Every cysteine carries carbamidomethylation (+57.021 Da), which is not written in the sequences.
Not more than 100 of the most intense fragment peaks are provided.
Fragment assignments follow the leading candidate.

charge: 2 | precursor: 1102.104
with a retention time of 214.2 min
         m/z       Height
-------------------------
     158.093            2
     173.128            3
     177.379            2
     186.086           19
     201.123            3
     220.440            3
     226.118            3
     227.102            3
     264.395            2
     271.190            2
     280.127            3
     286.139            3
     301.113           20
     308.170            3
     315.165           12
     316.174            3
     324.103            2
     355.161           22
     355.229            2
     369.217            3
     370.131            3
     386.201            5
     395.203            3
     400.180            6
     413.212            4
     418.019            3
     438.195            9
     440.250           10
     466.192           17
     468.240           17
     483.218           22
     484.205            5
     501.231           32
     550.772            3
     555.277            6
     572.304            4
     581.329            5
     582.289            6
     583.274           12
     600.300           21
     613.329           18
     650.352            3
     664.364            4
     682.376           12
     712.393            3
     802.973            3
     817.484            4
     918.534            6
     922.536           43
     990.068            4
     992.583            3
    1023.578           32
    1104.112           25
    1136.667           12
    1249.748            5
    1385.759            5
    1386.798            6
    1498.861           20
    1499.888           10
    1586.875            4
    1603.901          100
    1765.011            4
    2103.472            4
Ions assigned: 158.093 internal NA-CO; 173.128 a2; 186.086 internal NA; 201.123 b2; 227.102 internal PE; 286.139 internal ADV; 301.113 internal NAD; 308.170 internal LGH; 315.165 b3; 355.161 internal PEQ; 386.201 b4; 395.203 y4-H2O; 400.180 internal NADV; 413.212 y4; 468.240 internal PEQL; 483.218 b5-H2O; 484.205 b5-NH3; 501.231 b5; 572.304 a6; 581.329 internal PEQLI; 582.289 b6-H2O; 583.274 b6-NH3; 600.300 b6; 613.329 y6; 682.376 internal PEQLIT; 712.393 y7; 922.536 y9; 1023.578 y10; 1136.667 y11; 1249.748 y12; 1586.875 y15-NH3; 1603.901 y15
Assignment: SLNADVPEQLITPLVSLGHIS
Estimated confidence: secure, 99%
Mods: none
Monoisotopic mass: 2202.1896 Da
Intensity explained: 72%
From protein: Sister chromatid cohesion protein PDS5 homolog A (PDS5A, Q29RF7)
Stretches of unproven order: S1-L2, P7-Q9, P13-L14, S16-L17, G18-S21

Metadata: Sample from Homo sapiens. Sample details: strain: K562; treatment: none (nuclear proteome); extract: nuclear extract, FASP digest; method: label-free, SAX fractionation; fraction: SAX pH 3. Fragmentation technique: HCD.